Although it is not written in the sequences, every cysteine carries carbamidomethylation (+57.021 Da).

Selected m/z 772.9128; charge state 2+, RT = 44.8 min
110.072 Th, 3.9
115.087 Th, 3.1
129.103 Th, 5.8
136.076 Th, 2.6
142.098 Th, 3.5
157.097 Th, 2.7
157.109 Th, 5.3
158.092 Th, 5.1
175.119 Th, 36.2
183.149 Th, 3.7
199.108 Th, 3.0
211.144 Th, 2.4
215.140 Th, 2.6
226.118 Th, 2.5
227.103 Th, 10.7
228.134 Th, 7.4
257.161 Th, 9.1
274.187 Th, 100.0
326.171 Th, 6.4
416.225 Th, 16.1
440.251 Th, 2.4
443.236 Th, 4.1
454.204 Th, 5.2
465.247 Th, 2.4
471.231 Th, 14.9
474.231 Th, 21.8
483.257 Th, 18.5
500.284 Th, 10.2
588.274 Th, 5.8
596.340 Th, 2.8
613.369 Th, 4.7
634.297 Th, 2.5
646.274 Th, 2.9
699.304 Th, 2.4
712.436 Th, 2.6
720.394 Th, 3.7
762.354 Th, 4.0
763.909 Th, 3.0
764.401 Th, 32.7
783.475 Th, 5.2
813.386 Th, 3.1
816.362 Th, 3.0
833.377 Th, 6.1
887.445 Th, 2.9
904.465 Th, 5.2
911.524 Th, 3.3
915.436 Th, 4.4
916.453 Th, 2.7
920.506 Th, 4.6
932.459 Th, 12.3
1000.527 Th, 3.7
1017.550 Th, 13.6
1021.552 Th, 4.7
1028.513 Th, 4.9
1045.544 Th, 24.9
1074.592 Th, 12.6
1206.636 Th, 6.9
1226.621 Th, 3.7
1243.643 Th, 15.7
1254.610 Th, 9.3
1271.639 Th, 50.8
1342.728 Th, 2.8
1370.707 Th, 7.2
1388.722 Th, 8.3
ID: RGGAEYQAVLPEVR
How sure: 99%
Alternatives: none
Formula: C67H109N21O21
Precursor error: +0.2 ppm
Intensity explained: 78%
Cleavages seen: 9 of 13
Measured neutral mass: 1543.811 Da
Order taken from the database: G2-E5, P11-E12
Interpreted peaks: immonium Y = 136.076, y1-H2O = 157.109, y1-NH3 = 158.092, y1 = 175.119, int. LP-CO = 183.149, int. PE-CO = 199.108, int. LP = 211.144, int. PE = 227.103, y2-NH3 = 257.161, y2 = 274.187, int. PEV = 326.171, a5 = 443.236, b5-NH3 = 454.204, b5 = 471.231, y4-NH3 = 483.257, y4 = 500.284, y5-NH3 = 596.340, y5 = 613.369, b6 = 634.297, y6 = 712.436, b7 = 762.354, precursor-H2O++ = 763.909, precursor-NH3++ = 764.401, y7 = 783.475, b8-NH3 = 816.362, a9 = 904.465, y8 = 911.524, b9-NH3 = 915.436, b9 = 932.459, a10 = 1017.550, b10-NH3 = 1028.513, b10 = 1045.544, y9 = 1074.592, a12 = 1243.643, b12-NH3 = 1254.610, b12 = 1271.639, b13 = 1370.707, y13 = 1388.722

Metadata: Sample from Homo sapiens. The technique used to fragment the peptides was HCD.